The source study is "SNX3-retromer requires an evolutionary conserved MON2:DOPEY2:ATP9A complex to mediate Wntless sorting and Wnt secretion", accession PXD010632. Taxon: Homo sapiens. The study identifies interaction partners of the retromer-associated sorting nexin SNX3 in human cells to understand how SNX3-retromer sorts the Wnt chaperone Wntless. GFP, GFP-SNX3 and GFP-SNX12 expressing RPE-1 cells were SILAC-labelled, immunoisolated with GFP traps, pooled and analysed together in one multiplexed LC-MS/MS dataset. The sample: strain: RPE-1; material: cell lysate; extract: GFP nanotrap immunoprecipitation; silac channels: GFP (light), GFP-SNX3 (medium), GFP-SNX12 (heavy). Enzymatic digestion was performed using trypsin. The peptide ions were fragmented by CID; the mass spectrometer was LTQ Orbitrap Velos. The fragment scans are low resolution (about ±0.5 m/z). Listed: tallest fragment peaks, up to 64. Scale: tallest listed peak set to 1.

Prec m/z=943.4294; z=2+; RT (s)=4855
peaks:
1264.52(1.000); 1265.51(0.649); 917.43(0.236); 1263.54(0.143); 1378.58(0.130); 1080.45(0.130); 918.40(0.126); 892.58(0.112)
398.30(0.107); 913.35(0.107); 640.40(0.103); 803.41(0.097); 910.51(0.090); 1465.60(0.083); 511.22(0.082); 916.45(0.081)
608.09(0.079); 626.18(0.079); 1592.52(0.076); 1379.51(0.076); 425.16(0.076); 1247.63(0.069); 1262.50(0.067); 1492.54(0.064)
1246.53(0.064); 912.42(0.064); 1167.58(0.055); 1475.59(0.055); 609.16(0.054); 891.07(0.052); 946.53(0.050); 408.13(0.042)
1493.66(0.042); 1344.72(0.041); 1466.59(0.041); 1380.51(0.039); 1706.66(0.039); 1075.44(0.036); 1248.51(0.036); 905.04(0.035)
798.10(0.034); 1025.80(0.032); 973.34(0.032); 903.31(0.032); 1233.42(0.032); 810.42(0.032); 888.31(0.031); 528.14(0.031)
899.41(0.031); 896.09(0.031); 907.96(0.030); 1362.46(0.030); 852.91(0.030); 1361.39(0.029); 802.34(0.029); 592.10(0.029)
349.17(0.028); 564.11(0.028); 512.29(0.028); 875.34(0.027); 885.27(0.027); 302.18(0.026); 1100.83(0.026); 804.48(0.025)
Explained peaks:
  913.35 y7
  425.16 b3
  626.18 b5
  810.42 b7
  973.34 b8
  1379.51 b11
  1492.54 b12
  408.13 b3-NH3
  608.09 b5-H2O
  1233.42 b10-NH3
  1361.39 b11-H2O
  1362.46 b11-NH3
  1475.59 b12-NH3
  1380.51 b11 13C
  1493.66 b12 13C
Candidate: NYM[Oxidation]SNPSYNYEIVNR[Label:13C(6)], 90%
Theoretical neutral mass: 1884.8408 Da
Intensity explained: 15%
Bonds covered: 6 of 14
From protein: Cytoplasmic dynein 1 heavy chain 1 (DYNC1H1, Q14204)
Position in protein: 3370-3384
Order not fixed by the main ion series: N1-M3, S4-N5, P6-S7, N9-E11, V13-R15